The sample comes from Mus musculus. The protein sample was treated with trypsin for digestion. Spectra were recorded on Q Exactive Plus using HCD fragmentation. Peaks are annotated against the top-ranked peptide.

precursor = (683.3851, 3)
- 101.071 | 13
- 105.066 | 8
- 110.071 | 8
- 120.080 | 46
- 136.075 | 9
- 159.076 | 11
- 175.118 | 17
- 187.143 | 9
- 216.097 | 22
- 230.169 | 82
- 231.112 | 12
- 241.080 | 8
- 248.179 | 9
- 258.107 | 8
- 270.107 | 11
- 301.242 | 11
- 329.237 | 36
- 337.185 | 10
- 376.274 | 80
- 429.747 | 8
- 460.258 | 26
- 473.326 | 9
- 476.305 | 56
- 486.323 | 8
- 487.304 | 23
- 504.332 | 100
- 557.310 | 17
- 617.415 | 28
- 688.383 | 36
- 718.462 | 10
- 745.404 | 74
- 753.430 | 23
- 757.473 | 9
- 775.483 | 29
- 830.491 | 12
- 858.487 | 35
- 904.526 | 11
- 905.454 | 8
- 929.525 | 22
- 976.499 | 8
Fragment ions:
504.332,y2
230.169,cleaved tag
376.274,y1
745.404,b5
476.305,b2
120.080,imm(F)
329.237,b1
688.383,b4
858.487,b6
775.483,y5
617.415,y3
487.304,y2-NH3
929.525,b7
216.097,int SQ
101.071,imm(Q)
830.491,a6
159.076,int AS
270.107,int PN[+0.9840]G
904.526,y6
301.242,a1
718.462,y4
757.473,y5-H2O
258.107,int QE
486.323,y2-H2O
Likeliest peptide: [+229.1629]-VFPN[+0.9840]GLASQEGTIQK[+229.1629] [0.98]
Modifications: a TMT 6/10/11-plex tag on the N-terminus, deamidation on N4 and a TMT 6/10/11-plex tag on K15 | Molecular formula: C86[13C]8H152N20[15N]2O28 | Calculated mass: 2047.1356 Da | Cleavages seen: 12 of 14 | Protein match: Pro-interleukin-16 (Il16, O54824) | Organism: Mus musculus | Residues whose order the peaks leave open: P3-N4, S8-Q9